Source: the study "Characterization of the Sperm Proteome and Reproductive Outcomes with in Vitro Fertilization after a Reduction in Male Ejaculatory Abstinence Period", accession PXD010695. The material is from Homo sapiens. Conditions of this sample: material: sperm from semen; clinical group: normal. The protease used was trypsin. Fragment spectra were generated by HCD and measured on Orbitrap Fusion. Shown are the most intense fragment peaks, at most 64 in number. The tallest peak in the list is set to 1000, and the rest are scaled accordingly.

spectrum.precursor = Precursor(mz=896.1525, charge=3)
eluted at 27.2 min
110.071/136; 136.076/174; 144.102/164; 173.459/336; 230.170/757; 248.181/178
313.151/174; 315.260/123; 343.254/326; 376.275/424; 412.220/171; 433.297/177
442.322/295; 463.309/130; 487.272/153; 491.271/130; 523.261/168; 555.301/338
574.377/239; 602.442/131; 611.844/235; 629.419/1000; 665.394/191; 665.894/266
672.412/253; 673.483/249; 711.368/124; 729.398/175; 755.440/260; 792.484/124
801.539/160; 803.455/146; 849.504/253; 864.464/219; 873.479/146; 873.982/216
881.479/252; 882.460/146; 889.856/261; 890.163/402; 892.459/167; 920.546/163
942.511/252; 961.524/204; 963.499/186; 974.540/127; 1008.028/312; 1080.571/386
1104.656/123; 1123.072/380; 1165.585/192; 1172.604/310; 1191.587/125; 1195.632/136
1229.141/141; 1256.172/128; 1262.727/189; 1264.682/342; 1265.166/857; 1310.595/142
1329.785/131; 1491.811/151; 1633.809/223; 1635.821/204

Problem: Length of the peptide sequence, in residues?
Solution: Residue count: 21.

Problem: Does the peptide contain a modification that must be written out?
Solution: Yes; a TMT 6/10/11-plex tag on the N-terminus and a TMT 6/10/11-plex tag on K21.

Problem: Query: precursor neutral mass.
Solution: The neutral mass is 2685.436 Da, from (m/z − 1.00728) × 3.

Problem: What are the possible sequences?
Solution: (tmt)-LVTEMGTYATQSALSSSRPTK(tmt)
ID confidence: confident

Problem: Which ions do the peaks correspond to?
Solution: 136.076 [imm. Y]; 230.170 [tag ion]; 315.260 [a1]; 343.254 [b1]; 376.275 [y1]; 442.322 [b2]; 574.377 [y3]; 672.412 [b4]; 803.455 [b5]; 942.511 [y16++]; 961.524 [b7]; 974.540 [y7-NH3]; 1008.028 [y17++]; 1104.656 [y8]; 1123.072 [y19++]; 1172.604 [y20++]; 1195.632 [b9]; 1262.727 [y10]
Probable co-eluting peptide: (tmt)-AK(tmt)LDSLQDIGMDHQALLK(tmt) (3+, m/z 895.19): 602.442 [y3]; 673.483 [y4]; 801.539 [y5]; 1329.785 [b8]